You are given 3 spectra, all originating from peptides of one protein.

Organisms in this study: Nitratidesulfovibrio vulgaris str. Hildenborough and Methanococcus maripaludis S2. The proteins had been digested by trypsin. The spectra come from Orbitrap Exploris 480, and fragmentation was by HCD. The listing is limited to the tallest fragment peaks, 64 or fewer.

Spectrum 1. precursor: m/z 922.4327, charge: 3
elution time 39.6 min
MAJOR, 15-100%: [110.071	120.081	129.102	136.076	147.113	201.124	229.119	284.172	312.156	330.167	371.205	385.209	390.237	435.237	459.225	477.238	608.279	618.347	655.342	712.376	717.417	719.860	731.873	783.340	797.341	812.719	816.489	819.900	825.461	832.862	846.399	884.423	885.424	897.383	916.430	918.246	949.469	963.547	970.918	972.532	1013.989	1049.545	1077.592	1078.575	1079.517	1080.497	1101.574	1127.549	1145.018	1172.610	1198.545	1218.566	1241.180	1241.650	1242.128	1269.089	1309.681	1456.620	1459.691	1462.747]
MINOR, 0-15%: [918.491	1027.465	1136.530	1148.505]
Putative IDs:
- DLTFMMEKMAEEHAEFLGANVSHK, 99%
Ions assigned:
110.071 imm H
120.081 imm F
129.102 y1-H2O+
147.113 y1+
201.124 a2+
229.119 b2+
284.172 y2+
312.156 b3-H2O+
330.167 b3+
371.205 y3+
459.225 b4-H2O+
477.238 b4+
608.279 b5+
712.376 y7+
719.860 y13++
797.341 b13++
819.900 y15++
825.461 y8+
832.862 b14++
846.399 y22+++
885.424 y16++
897.383 b15++
916.430 p-H2O+++
949.469 y17++
970.918 b16++
972.532 y9+
1013.989 y18++
1027.465 b17++
1079.517 y19++
1101.574 y10+
1148.505 b20++
1172.610 y11+
1198.545 b10+
1218.566 y21++
1269.089 y22++
1309.681 y12+
1456.620 b12+

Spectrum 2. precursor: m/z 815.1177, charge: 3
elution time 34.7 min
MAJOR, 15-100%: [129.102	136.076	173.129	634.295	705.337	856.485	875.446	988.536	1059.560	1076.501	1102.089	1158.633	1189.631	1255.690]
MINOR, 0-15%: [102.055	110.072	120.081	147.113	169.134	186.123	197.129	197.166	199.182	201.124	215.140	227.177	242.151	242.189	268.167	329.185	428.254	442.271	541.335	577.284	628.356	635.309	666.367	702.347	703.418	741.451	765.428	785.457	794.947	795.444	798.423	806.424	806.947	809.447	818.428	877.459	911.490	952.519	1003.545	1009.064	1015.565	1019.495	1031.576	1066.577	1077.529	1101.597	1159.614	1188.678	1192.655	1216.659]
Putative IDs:
- KIADLSLDFGKPVALGIAGPGM[Oxidation]TR, 99%
Ions assigned:
120.081 imm F
242.151 internal ALG
242.189 b2+
268.167 internal PVA
428.254 b4+
541.335 b5+
577.284 y5+
628.356 b6+
634.295 y6+
705.337 y7+
741.451 b7+
809.447 p-NH3+++
818.428 y8+
856.485 b8+
875.446 y9+
988.536 y10+
1003.545 b9+
1059.560 y11+
1101.597 y22++
1158.633 y12+
1188.678 b11+
1255.690 y13+

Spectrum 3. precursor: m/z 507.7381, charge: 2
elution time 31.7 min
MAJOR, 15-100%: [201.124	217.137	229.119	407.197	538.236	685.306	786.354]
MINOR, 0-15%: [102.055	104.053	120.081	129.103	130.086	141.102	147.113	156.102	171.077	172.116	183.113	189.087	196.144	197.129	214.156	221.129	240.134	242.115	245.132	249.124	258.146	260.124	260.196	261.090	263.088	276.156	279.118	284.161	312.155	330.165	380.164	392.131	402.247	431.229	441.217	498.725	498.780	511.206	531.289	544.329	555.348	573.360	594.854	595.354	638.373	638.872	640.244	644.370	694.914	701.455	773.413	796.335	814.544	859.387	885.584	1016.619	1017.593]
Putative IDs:
- DLTFMMEK, 99%
Ions assigned:
102.055 imm E
104.053 imm M
120.081 imm F
129.103 y1-H2O+
130.086 y1-NH3+
147.113 y1+
201.124 a2+
221.129 internal TF-CO
229.119 b2+
249.124 internal TF
258.146 y2-H2O+
261.090 internal ME
263.088 internal MM
276.156 y2+
279.118 internal FM
312.155 b3-H2O+
330.165 b3+
380.164 internal TFM
392.131 internal MME
407.197 y3+
441.217 y7-H2O++
511.206 internal TFMM
538.236 y4+
685.306 y5+
786.354 y6+

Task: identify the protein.
6,7-dimethyl-8-ribityllumazine synthase (ribH, P61730, Methanococcus maripaludis).

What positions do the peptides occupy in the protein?
DLTFMMEK (14-21), DLTFMMEKMAEEHAEFLGANVSHK (14-37), KIADLSLDFGKPVALGIAGPGMTR (86-109).

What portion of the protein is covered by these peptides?
35% (48 of 137 residues).